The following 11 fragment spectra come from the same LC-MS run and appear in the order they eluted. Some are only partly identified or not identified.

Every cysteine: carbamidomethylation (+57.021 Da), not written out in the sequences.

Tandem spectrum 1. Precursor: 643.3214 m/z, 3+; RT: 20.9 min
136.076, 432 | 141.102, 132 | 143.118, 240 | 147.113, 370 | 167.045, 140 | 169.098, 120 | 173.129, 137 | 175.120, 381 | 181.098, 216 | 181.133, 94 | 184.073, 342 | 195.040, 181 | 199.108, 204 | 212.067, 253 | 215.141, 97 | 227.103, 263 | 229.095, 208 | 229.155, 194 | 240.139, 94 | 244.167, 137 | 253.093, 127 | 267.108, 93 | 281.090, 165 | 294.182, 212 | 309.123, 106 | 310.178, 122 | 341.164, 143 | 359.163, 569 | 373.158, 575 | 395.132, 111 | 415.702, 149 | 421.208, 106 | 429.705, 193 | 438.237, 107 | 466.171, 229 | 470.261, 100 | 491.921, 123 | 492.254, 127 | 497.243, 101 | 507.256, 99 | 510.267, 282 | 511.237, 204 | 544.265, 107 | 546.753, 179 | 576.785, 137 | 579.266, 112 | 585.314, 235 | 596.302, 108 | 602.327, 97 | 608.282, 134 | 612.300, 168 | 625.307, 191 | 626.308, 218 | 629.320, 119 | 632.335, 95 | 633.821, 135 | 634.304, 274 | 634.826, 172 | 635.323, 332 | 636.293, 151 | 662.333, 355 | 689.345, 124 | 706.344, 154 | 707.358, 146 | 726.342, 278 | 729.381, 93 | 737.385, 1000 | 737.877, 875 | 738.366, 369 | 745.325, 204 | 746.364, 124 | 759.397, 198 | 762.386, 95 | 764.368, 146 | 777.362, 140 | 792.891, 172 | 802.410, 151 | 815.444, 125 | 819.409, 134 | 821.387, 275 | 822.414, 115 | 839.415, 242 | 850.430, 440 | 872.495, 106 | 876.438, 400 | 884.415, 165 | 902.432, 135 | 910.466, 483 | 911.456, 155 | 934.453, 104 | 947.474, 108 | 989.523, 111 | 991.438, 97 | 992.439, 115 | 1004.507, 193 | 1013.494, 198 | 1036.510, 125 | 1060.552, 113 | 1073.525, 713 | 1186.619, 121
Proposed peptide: unknown

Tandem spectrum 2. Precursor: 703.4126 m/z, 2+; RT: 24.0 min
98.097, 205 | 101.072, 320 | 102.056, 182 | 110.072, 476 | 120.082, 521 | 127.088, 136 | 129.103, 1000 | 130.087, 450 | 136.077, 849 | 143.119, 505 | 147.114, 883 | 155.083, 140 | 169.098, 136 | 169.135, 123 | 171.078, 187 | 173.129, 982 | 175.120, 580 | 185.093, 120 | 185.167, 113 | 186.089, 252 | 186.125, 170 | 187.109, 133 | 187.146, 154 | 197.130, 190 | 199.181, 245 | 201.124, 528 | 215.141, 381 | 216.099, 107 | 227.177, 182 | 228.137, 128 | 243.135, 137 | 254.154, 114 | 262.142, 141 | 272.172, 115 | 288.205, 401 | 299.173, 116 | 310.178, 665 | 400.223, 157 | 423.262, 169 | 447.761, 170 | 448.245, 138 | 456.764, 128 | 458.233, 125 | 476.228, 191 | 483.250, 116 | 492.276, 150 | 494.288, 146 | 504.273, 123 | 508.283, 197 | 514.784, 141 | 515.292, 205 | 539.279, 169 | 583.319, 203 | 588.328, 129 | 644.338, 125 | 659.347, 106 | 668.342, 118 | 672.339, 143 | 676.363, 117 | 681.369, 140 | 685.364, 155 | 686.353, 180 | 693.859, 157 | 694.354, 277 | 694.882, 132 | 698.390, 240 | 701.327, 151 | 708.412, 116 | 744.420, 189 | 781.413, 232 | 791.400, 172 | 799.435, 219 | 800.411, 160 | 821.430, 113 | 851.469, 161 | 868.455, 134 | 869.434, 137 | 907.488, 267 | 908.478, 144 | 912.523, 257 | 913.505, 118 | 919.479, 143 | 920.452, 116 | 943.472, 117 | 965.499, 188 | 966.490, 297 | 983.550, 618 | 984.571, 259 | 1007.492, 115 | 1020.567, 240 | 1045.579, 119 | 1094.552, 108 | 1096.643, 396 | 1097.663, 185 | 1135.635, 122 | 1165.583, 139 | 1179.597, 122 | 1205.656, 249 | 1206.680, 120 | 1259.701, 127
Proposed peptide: K[Methyl]QALQDTLALYK (strong)
Intensity explained: 34%; Bonds covered: 7 of 11; Protein: Spectrin beta chain, non-erythrocytic 1 (SPTBN1, Q01082); Species: Homo sapiens
Fragment matches: 101.072 immonium Q, 129.103 y1-H2O, 130.087 y1-NH3, 136.077 immonium Y, 147.114 y1, 254.154 b2-NH3, 310.178 y2, 400.223 b7^2, 423.262 y3, 447.761 b8-H2O^2, 448.245 b8-NH3^2, 456.764 b8^2, 492.276 b9^2, 494.288 y4, 681.369 b6-NH3, 694.882 prec-NH3^2, 698.390 b6, 781.413 b7-H2O, 799.435 b7, 912.523 b8, 983.550 b9, 1096.643 b10, 1135.635 y10, 1259.701 b11

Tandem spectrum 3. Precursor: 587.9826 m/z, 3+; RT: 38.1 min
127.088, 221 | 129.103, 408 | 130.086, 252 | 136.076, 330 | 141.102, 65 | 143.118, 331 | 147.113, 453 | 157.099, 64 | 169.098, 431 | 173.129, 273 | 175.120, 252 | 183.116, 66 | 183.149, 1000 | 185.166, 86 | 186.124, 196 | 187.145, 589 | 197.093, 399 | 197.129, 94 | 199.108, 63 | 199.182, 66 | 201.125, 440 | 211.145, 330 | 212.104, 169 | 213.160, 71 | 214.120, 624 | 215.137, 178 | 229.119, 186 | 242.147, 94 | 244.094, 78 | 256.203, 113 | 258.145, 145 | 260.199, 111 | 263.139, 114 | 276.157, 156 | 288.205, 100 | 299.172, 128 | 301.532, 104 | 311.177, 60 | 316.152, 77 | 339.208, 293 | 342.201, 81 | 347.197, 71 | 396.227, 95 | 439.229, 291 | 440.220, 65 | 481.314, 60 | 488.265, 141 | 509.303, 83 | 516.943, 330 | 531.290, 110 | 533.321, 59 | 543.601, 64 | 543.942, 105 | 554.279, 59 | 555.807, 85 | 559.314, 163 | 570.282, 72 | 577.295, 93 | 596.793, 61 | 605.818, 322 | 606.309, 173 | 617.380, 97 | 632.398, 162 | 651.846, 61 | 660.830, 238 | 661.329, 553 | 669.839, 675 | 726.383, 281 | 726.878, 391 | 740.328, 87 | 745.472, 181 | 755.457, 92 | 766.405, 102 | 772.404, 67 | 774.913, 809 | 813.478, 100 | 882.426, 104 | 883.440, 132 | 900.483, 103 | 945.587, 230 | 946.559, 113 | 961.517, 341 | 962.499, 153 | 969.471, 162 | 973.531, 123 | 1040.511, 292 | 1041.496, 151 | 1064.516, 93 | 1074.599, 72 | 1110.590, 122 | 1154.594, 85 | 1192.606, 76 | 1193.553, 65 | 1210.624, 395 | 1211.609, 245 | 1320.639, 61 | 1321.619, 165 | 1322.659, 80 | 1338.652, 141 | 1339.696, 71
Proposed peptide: VNPIQGLASK[Methyl]WDYEK (strong)
Intensity explained: 45%; Bonds covered: 11 of 14; Protein: Cytochrome c oxidase subunit 4 isoform 1, mitochondrial (COX4I1, P13073); Species: Homo sapiens
Fragment matches: 129.103 y1-H2O, 130.086 y1-NH3, 136.076 immonium Y, 147.113 y1, 186.124 a2, 197.093 b2-NH3, 214.120 b2, 258.145 y2-H2O, 276.157 y2, 299.172 internal IQG, 311.177 b3, 396.227 internal PIQG, 516.943 y13^3, 577.295 y9^2, 596.793 y10-H2O^2, 605.818 y10^2, 660.830 y11-H2O^2, 661.329 y11-NH3^2, 669.839 y11^2, 726.383 y12^2, 726.878 y12^2 M+1, 740.328 y5, 766.405 y13-NH3^2, 774.913 y13^2, 882.426 y6, 969.471 y7, 1040.511 y8, 1192.606 y10-H2O, 1210.624 y10, 1320.639 y11-H2O, 1321.619 y11-NH3, 1338.652 y11

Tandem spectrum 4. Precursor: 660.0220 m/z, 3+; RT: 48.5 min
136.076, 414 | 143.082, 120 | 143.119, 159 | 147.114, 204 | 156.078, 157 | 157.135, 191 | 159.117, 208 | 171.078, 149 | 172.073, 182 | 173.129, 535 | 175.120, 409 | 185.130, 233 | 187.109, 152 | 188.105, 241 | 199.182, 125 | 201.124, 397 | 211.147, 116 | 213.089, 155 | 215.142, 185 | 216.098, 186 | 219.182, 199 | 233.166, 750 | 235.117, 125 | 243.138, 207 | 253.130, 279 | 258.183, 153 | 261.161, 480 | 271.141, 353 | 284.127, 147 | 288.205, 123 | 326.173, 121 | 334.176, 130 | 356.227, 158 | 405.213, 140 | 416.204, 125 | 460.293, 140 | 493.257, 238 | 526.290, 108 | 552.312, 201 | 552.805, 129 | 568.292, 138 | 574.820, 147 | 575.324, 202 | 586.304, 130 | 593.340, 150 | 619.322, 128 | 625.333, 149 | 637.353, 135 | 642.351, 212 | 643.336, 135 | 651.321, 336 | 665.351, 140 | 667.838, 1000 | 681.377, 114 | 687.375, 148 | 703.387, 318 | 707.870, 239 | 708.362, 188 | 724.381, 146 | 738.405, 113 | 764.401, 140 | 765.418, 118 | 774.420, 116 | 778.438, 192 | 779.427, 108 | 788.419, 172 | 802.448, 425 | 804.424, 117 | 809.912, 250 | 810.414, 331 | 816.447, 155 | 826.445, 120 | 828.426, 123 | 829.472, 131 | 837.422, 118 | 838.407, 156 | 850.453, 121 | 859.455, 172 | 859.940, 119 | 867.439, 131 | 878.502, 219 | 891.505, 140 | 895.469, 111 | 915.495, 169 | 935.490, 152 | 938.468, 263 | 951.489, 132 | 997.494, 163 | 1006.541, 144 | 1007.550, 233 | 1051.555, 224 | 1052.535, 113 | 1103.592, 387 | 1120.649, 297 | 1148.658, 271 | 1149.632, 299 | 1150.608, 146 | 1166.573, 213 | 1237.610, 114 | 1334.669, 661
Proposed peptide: LFVGNLPADITEDEFK[Methyl]R (moderate) or LFVGNLPADITEDE[Methyl]FKR (very weak)
The peaks do not settle the modification site.
Protein: Splicing factor, proline- and glutamine-rich (SFPQ, P23246); Species: Homo sapiens
Fragment matches (best match): 159.117 y2^2, 175.120 y1, 233.166 a2, 261.161 b2, 271.141 internal VGN, 284.127 internal PAD, 575.324 y4-H2O, 593.340 y4, 667.838 y11^2, 708.362 y5, 724.381 y12^2, 809.912 y14^2, 810.414 y14^2 M+1, 837.422 y6, 850.453 y15-H2O^2, 859.455 y15^2, 938.468 y7, 1051.555 y8, 1166.573 y9, 1237.610 y10, 1334.669 y11

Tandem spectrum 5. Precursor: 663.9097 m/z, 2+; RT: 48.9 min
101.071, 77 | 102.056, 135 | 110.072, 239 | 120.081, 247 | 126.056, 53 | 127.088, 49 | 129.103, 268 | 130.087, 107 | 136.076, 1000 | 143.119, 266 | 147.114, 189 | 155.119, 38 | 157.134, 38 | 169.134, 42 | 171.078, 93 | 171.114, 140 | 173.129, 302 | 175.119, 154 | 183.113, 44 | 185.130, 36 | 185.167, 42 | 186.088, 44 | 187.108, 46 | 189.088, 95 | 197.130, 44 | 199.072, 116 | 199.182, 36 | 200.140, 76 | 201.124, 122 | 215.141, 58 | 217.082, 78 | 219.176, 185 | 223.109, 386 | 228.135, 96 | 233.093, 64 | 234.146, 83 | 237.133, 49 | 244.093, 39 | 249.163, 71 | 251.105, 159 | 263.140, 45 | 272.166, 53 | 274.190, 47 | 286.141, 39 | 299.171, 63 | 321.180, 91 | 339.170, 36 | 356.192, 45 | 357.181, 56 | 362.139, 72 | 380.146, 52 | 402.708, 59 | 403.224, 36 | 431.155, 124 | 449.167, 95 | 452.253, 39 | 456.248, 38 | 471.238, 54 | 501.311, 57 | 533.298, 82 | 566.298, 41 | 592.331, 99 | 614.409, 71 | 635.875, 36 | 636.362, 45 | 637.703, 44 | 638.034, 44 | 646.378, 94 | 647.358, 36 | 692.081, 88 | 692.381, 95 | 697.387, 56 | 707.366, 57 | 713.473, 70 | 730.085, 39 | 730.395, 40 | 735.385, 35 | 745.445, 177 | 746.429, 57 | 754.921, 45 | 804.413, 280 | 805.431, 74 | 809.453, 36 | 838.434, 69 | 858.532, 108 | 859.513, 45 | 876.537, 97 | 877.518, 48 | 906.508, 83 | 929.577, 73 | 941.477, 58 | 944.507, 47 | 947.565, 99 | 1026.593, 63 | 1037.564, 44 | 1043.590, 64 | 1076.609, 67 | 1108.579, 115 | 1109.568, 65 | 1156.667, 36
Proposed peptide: GLLNAIVIK[Formyl]ETK (weak)
Fragment matches: 102.056 immonium E, 129.103 y1-H2O, 130.087 y1-NH3, 143.119 a2, 147.114 y1, 171.114 b2, 452.253 b5-NH3, 533.298 y4, 646.378 y5, 745.445 y6, 858.532 y7, 929.577 y8, 1026.593 y9-NH3, 1043.590 y9

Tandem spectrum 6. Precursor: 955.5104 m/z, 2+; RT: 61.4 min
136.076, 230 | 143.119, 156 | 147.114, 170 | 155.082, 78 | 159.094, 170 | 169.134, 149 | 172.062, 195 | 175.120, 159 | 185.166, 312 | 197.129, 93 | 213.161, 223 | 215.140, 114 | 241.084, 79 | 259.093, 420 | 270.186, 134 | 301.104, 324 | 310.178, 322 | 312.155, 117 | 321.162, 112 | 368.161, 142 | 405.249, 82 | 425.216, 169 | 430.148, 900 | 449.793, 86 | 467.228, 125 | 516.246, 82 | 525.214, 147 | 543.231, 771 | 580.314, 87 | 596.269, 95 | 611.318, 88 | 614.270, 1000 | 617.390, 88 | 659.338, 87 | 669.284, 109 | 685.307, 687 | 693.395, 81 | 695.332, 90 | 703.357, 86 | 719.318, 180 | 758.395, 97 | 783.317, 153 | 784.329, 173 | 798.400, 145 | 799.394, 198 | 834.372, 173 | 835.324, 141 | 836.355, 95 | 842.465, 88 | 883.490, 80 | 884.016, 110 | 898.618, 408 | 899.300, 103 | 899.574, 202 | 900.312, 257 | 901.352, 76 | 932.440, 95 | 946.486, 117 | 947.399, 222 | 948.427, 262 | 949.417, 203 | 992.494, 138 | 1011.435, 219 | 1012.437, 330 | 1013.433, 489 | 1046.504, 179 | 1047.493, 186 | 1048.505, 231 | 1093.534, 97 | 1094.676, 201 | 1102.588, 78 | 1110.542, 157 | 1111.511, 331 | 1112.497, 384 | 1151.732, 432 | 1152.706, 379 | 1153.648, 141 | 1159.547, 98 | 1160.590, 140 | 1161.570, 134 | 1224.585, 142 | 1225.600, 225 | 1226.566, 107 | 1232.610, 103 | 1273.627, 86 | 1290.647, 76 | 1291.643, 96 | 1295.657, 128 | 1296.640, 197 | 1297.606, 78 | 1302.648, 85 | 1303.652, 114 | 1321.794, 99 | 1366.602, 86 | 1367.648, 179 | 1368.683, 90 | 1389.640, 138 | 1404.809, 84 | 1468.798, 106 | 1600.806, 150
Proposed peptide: no confident match

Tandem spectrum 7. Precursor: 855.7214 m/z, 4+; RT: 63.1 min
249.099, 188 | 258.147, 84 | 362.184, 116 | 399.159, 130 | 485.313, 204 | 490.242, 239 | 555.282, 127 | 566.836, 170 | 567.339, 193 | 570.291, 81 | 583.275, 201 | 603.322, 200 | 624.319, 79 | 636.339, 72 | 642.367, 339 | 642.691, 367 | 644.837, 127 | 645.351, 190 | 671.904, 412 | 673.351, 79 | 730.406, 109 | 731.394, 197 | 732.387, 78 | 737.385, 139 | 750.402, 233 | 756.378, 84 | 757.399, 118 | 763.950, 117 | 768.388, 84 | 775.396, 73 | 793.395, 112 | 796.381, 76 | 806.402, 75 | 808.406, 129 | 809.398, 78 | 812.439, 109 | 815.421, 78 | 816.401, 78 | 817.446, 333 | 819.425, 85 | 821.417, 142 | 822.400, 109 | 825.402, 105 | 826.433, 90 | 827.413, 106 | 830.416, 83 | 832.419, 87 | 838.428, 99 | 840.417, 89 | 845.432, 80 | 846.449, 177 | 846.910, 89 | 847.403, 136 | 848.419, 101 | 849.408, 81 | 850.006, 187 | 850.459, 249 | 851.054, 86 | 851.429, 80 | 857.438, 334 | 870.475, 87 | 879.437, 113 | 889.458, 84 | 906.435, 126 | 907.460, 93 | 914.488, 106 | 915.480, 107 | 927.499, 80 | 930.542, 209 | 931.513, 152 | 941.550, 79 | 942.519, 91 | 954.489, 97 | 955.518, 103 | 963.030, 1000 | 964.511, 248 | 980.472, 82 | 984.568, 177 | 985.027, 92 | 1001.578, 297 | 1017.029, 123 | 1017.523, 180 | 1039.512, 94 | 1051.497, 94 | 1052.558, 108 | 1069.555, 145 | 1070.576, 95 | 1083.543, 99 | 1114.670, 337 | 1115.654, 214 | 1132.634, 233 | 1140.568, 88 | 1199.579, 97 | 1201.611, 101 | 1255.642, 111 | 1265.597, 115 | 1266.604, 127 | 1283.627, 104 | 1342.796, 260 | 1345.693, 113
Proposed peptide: LTFFNSTLNTSGLVPEGDALPIPGAHR[Methyl]PGVVTK (very weak) or LTFFNSTLNTSGLVPEGDALPIPGAHRPGVVTK[Methyl] (very weak)
The peaks do not settle the modification site.
Fragment matches (best match): 258.147 internal SGL, 485.313 y5-H2O, 566.836 y11^2, 567.339 y11^2 M+1, 583.275 internal PEGDAL, 642.367 y19^3, 671.904 y13^2, 763.950 y15^2, 793.395 b7-H2O, 870.475 y26^3, 907.460 b8-NH3, 963.030 y19^2, 1115.654 y11-NH3, 1132.634 y23-NH3^2, 1265.597 b12-H2O, 1266.604 b12-NH3, 1283.627 b12, 1342.796 y13

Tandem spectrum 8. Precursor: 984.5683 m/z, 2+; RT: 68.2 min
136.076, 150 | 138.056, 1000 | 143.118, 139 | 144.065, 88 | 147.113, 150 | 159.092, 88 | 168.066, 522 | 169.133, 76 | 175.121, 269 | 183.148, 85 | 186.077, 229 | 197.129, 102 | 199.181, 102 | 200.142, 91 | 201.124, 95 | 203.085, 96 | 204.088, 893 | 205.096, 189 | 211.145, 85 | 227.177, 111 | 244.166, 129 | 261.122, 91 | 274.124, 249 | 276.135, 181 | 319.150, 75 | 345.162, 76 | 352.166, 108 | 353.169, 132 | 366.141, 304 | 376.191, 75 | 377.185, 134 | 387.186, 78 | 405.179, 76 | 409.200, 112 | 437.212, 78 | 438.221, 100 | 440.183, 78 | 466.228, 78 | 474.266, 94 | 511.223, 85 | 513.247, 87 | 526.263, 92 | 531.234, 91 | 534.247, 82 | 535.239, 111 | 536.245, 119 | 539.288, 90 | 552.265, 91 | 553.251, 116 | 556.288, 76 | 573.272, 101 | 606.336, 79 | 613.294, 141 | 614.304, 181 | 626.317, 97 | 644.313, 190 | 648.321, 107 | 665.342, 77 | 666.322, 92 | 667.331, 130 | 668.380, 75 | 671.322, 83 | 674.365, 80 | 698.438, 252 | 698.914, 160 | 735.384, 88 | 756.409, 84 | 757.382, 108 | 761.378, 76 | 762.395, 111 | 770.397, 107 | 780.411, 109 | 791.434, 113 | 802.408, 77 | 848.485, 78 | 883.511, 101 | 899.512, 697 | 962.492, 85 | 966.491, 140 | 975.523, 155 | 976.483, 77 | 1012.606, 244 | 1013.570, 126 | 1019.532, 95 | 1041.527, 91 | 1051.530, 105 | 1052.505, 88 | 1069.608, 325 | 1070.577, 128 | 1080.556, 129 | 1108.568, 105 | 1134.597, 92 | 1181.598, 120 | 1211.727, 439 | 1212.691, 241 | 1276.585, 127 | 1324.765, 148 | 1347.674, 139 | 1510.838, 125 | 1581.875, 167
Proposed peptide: AMAIADALGK[Methyl]IPQTVLWR (weak)
Fragment matches: 159.092 immonium W, 175.121 y1, 203.085 b2, 274.124 b3, 573.272 b6, 644.313 b7, 698.438 y12^2, 757.382 b8, 883.511 y16^2, 899.512 y7, 1012.606 y8, 1069.608 b11, 1211.727 y10

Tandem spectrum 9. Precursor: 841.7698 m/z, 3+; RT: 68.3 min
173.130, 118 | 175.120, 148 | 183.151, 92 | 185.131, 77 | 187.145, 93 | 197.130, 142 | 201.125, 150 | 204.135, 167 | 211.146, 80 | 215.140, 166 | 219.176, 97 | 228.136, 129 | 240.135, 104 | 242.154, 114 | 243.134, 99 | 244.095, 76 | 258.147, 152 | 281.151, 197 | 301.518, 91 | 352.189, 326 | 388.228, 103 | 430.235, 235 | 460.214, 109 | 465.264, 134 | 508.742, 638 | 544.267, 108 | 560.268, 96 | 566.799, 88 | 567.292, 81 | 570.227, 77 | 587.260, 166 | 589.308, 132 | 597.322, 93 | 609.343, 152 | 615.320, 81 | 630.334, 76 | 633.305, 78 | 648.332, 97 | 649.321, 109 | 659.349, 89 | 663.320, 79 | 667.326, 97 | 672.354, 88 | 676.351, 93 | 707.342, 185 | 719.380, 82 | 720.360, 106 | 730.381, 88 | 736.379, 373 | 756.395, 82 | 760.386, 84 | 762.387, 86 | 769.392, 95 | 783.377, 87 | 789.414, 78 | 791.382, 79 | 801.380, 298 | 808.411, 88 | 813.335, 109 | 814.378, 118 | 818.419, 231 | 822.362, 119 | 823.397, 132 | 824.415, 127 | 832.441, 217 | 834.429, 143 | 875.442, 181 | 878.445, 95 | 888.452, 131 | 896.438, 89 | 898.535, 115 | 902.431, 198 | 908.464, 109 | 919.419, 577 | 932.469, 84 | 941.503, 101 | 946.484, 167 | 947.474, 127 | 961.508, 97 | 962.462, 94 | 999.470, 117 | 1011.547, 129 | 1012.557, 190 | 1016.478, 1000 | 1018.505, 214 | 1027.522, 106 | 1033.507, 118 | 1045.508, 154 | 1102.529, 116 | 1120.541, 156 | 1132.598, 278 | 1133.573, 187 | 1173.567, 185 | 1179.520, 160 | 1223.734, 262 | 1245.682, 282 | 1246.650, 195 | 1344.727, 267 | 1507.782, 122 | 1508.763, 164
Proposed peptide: LGSLVDEFK[Methyl]ELVYPPDYNPEGK (weak) or LGSLVDE[Methyl]FKELVYPPDYNPEGK (very weak) or LGSLVDEFKE[Methyl]LVYPPDYNPEGK (very weak) or LGSLVD[Methyl]EFKELVYPPDYNPEGK (very weak)
The peaks do not settle the modification site.
Protein: X-ray repair cross-complementing protein 6 (XRCC6, P12956); Species: Homo sapiens
Fragment matches (best match): 204.135 y2, 240.135 b3-H2O, 258.147 b3, 430.235 y4, 460.214 y8^2, 508.742 y9^2, 544.267 y5, 566.799 b10^2, 707.342 y6, 822.362 y7, 823.397 y14-NH3^2, 896.438 y15-H2O^2, 919.419 y8, 1016.478 y9, 1018.505 y17-H2O^2, 1132.598 b10, 1133.573 y19^2, 1179.520 y10, 1245.682 b11, 1344.727 b12, 1507.782 b13

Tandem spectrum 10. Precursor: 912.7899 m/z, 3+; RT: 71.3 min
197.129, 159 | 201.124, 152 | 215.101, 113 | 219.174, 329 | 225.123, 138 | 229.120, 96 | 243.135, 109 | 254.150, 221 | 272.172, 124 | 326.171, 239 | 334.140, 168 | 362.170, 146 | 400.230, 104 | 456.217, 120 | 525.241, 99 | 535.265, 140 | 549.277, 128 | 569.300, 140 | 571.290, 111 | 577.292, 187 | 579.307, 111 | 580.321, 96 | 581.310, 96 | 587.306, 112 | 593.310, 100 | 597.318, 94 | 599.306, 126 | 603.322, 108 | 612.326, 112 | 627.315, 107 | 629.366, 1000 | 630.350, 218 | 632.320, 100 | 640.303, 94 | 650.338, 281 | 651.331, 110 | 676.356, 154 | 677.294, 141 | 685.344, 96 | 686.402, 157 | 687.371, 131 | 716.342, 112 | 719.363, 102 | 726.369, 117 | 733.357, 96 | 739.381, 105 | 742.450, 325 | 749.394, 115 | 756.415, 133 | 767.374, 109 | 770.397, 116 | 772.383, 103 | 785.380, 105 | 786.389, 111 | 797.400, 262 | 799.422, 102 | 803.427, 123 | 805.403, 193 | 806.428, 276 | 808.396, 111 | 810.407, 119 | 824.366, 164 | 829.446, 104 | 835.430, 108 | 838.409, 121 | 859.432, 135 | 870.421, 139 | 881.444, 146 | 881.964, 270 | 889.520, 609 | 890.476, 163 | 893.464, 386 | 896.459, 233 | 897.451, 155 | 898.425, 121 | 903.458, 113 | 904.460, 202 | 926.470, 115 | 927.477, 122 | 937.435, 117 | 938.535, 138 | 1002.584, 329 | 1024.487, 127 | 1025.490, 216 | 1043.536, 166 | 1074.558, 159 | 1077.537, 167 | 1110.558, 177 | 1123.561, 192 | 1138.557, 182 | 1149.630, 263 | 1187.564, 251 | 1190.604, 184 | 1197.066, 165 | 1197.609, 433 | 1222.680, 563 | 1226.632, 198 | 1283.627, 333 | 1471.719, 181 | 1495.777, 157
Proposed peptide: DLPAGRHSHAVSTAAM[Oxidation]TRSSVGAGEPR via the M+2 peak (weak)
Fragment matches: 201.124 a2, 229.120 b2, 272.172 y2, 326.171 b3, 571.290 b11^2, 593.310 b6-NH3, 632.320 y12^2, 772.383 y8, 797.400 y16^2, 838.409 y17-NH3^2, 859.432 y9, 1024.487 b10-H2O, 1025.490 b20^2, 1123.561 b11-H2O, 1471.719 b15

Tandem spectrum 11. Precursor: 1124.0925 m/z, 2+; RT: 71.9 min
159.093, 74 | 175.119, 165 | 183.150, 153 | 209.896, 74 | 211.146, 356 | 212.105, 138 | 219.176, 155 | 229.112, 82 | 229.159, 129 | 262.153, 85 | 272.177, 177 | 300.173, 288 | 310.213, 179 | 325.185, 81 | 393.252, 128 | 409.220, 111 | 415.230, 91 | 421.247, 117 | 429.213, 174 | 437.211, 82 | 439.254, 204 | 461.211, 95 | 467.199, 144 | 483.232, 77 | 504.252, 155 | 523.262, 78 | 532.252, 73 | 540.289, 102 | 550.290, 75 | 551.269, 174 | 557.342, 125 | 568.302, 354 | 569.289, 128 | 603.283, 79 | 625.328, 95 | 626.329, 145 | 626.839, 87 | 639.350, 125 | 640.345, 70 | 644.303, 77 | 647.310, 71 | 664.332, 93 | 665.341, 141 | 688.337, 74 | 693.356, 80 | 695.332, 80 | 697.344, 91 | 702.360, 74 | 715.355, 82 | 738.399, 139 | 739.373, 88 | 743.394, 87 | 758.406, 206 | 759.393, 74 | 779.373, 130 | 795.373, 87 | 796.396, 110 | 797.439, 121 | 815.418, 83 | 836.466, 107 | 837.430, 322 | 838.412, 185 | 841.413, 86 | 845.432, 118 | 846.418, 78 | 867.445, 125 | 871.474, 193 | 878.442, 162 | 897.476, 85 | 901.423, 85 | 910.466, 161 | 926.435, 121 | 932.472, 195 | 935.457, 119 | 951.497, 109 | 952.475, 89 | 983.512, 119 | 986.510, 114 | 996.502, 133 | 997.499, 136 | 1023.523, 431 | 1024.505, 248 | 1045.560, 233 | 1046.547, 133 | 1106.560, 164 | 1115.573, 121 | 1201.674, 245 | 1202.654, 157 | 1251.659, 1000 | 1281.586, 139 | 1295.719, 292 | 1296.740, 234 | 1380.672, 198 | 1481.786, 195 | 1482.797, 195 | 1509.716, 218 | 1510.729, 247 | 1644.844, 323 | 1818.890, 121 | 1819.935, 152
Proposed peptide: LWEPLVEEPPADQWK[Methyl]WPI (strong)
Intensity explained: 32%; Bonds covered: 11 of 17; Protein: NADH dehydrogenase [ubiquinone] 1 alpha subcomplex subunit 5 (NDUFA5, Q16718); Species: Homo sapiens
Fragment matches: 159.093 immonium W, 211.146 y2-H2O, 229.159 y2, 272.177 a2, 300.173 b2, 310.213 internal PLV, 415.230 y3, 429.213 b3, 439.254 internal EPLV, 557.342 y4, 569.289 y9-NH3^2, 626.329 y10^2, 639.350 b5, 796.396 y13-NH3^2, 867.445 b7, 871.474 y6, 986.510 y7, 996.502 b8, 997.499 b8 M+1, 1115.573 prec-NH3^2, 1251.659 y10, 1380.672 y11, 1509.716 y12, 1510.729 y12 M+1

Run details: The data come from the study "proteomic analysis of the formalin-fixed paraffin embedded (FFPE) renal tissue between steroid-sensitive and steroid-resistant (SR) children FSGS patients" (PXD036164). The sample derives from Homo sapiens. FFPE sections deparaffinized (xylene, ethanol series), lysed/reduced/alkylated at 99°C, trypsin digested, C18 desalted; EASY-nLC 1200 C18 75 min gradient on Q Exactive HF-X, DDA, HCD. Sample conditions: material: kidney biopsy, formalin-fixed paraffin-embedded; clinical group: focal segmental glomerulosclerosis (children). Proteins were proteolysed with trypsin. Fragmented by HCD.